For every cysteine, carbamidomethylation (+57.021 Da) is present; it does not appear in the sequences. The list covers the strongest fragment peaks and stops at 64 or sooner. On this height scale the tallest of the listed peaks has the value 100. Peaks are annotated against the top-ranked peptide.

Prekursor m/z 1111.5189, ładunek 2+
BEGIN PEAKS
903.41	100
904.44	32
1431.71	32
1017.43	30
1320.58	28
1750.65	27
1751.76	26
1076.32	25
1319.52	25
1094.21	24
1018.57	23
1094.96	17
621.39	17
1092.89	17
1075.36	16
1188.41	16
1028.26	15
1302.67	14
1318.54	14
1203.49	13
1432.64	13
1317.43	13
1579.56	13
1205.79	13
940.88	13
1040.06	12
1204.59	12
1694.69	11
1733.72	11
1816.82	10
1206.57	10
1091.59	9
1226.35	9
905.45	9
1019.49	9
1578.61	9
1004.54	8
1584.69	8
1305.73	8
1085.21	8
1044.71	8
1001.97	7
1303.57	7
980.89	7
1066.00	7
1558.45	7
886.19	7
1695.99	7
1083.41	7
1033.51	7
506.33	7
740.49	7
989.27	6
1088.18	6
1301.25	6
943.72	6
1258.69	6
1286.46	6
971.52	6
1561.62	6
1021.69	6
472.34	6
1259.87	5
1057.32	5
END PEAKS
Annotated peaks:
506.33  y4
621.39  y5 +D
903.41  y8 +PNA
1017.43  y9 +N
1203.49  y10 +W
1317.43  y11 +N
1431.71  y12 +N
1578.61  y13 +F
1750.65  y15 +GD
989.27  y17++ +LI
472.34  b5
1319.52  b12
1561.62  y13-NH3
1733.72  y15-NH3
1188.41  b11-NH3
1302.67  b12-NH3
1584.69  b15-NH3
904.44  y8 13C
1018.57  y9 13C
1204.59  y10 13C
1303.57  b12-NH3 13C
1318.54  y11 13C
1432.64  y12 13C
1751.76  y15 13C
Interpretation: SASLIGDFNNWNPNADVMTR (prob. 0.99)
PTMs: none
Molecular formula: C95H144N28O32S
Matched intensity: 53%
Bonds covered: 10 of 19
Protein: 1,4-alpha-glucan branching enzyme (KP509_17G017100, A0A8T2SVY4)
Taxon: Ceratopteris richardii
Precursor neutral mass: 2221.023 Da
Residues the ladder does not order: S1-S3, G6-D7, P13-A15, V17-R20

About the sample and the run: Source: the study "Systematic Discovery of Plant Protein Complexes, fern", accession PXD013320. Sampled organism(s): Ceratopteris richardii. Sample details: run type: fraction series; material: frond extract; extract: native extract, size exclusion chromatography. enzyme=trypsin. Spectra from Orbitrap Fusion. Fragment masses are of low resolution, good to about 0.5 m/z.